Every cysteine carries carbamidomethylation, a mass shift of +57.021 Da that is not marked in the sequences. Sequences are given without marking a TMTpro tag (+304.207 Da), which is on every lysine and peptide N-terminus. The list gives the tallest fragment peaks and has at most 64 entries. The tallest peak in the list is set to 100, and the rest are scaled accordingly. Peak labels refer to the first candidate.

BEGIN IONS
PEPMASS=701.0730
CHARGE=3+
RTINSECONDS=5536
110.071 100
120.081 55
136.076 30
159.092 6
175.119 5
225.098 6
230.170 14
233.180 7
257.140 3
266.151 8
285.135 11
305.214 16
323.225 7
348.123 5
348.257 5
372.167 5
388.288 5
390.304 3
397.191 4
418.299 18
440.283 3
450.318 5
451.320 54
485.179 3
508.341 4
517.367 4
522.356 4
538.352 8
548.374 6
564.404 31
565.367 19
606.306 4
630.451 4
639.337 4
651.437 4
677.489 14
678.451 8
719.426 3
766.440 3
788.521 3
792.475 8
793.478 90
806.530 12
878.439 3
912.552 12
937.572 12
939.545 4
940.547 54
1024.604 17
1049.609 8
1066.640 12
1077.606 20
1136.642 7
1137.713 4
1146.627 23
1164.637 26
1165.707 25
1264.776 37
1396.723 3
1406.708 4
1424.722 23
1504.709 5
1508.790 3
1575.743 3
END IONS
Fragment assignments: 451.32 = y(1) +K | 564.40 = y(2) +I | 677.49 = y(3) +I | 806.53 = y(4) +E | 937.57 = y(5) +M | 1024.60 = y(6) +S | 418.30 = b(1) +L | 565.37 = b(2) +F | 678.45 = b(3) +L | 793.48 = b(4) +D | 940.55 = b(5) +F | 1077.61 = b(6) +H | 1164.64 = b(7) +S | 1424.72 = b(9) +ME | 788.52 = y(4)-H2O | 1146.63 = b(7)-H2O | 639.34 = b(8)-H2O++ | 1406.71 = b(9)-H2O | 390.30 = a(1) | 912.55 = a(5) | 1049.61 = a(6) | 1136.64 = a(7) | 1396.72 = a(9) | 225.10 = internal-HS | 257.14 = internal-FH-CO | 285.14 = internal-FH | 348.12 = internal-SME | 372.17 = internal-FHS | 485.18 = internal-HSME | 110.07 = imm H | 120.08 = imm F | 305.21 = tag ion
Assignment: LFLDFHSMEIIK, firm
Calculated monoisotopic mass: 2100.1939 Da
Intensity explained: 73%
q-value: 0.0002
Organism: Rattus norvegicus
Precursor neutral mass: 2100.197 Da

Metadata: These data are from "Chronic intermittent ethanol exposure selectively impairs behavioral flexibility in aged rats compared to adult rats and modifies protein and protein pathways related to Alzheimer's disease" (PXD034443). The sample was taken from Rattus norvegicus. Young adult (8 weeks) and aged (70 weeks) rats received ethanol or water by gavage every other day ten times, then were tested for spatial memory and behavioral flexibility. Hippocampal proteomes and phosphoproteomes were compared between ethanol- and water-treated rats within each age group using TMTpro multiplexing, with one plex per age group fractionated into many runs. Sample details: material: hippocampus; time: young adult (8 weeks old at start); tmt mix: ethanol gavage and water gavage rats; fraction: 17. Cleaved with trypsin. The spectra were recorded on Q Exactive HF.